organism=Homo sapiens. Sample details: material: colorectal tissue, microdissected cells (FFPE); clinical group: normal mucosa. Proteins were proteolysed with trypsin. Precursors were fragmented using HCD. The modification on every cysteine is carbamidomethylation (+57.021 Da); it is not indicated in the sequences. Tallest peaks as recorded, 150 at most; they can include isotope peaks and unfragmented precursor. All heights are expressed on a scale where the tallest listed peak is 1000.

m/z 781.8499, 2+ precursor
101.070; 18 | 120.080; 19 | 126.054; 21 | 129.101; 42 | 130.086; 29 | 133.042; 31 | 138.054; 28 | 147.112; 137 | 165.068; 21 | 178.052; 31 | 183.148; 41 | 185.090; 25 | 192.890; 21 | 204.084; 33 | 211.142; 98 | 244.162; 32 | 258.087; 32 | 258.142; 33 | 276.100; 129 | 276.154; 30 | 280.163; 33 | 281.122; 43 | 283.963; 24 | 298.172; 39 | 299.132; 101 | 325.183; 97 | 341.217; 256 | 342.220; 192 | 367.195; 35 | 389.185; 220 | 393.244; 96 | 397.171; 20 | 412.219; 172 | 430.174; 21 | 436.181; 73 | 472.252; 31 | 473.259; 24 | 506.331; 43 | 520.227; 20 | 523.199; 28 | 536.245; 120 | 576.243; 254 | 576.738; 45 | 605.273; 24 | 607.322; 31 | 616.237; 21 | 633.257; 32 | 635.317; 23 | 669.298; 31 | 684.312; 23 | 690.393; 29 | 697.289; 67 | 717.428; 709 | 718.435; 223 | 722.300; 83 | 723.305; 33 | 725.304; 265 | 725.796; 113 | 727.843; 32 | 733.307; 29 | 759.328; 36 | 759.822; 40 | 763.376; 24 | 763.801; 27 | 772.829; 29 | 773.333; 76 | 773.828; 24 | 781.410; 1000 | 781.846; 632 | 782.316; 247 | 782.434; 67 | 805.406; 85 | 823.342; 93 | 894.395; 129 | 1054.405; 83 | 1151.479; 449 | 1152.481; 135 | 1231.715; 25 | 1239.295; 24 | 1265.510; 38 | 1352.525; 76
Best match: LPSNPCATTNACEK, high, 99%
PTMs: only the fixed ones
Theoretical neutral mass: 1561.6865 Da
Explained intensity: 43%
Bonds covered: 11 of 13
From protein: Keratin, type I cuticular Ha3-II (KRT33B, Q14525)
Order not fixed by the main ion series: T9-A11
Annotated peaks:
129.101 → y_1-18
130.086 → y_1-17
133.042 → imm. C(cam)
147.112 → y_1
183.148 → a_2
211.142 → b_2
258.142 → y_2-18
276.154 → y_2
280.163 → b_3-18
281.122 → internal-PSN-18
298.172 → b_3
299.132 → internal-PSN
412.219 → b_4
430.174 → internal-PCAT
436.181 → y_3
576.243 → y_10^2
633.257 → y_11^2
669.298 → b_6
722.300 → y_6
723.305 → y_6 isotope
725.304 → y_13^2
772.829 → parent-18^2
773.333 → parent-17^2
773.828 → parent-17^2 isotope
781.846 → parent^2
823.342 → y_7
894.395 → y_8
1054.405 → y_9
1151.479 → y_10
1152.481 → y_10 isotope
1265.510 → y_11
1352.525 → y_12